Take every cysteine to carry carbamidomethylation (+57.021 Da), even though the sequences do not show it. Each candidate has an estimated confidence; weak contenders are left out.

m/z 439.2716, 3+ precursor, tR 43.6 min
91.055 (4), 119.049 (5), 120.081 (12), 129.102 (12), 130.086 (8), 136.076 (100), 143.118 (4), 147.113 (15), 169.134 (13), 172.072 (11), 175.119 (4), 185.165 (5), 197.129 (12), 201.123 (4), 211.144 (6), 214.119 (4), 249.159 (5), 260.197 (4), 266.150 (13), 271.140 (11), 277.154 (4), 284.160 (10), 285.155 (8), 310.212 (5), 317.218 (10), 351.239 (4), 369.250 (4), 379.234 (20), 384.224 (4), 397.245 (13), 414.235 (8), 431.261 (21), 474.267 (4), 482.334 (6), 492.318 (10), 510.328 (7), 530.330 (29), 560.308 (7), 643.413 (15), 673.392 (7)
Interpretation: IPVSIYLVNGIK (confident)
Mods: none
Chemical formula: C63H106N14O16
Theoretical neutral mass: 1314.7911 Da
Error: +1.4 ppm
Bonds covered: 10 of 11
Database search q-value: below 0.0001
Protein's organism: Aliivibrio salmonicida
Neutral mass: 1314.793 Da
Order taken from the database: I1-P2
Peak annotations: y(1)-H2O at 129.102, y(1)-NH3 at 130.086, imm Y at 136.076, y(1) at 147.113, int PV-CO at 169.134, int NG at 172.072, int PV at 197.129, int SI at 201.123, b(2) at 211.144, int VN at 214.119, int IY-CO at 249.159, y(2) at 260.197, int PVS-H2O at 266.150, int VNG at 271.140, int IY at 277.154, int PVS at 284.160, int NGI at 285.155, b(3) at 310.212, y(3) at 317.218, a(4) at 369.250, b(4)-H2O at 379.234, int LVNG at 384.224, b(4) at 397.245, y(4)-NH3 at 414.235, y(4) at 431.261, a(5) at 482.334, b(5)-H2O at 492.318, b(5) at 510.328, y(5) at 530.330, int PVSIY at 560.308, y(6) at 643.413, b(6) at 673.392

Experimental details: Species: Aliivibrio salmonicida LFI1238. Sample details: strain: LFI1238; medium: minimal medium with 1% beta-chitin as sole carbon source; time: mid-exponential phase. Proteins were subjected to digestion with trypsin. Tandem mass spectra were obtained on Q Exactive by means of HCD fragmentation.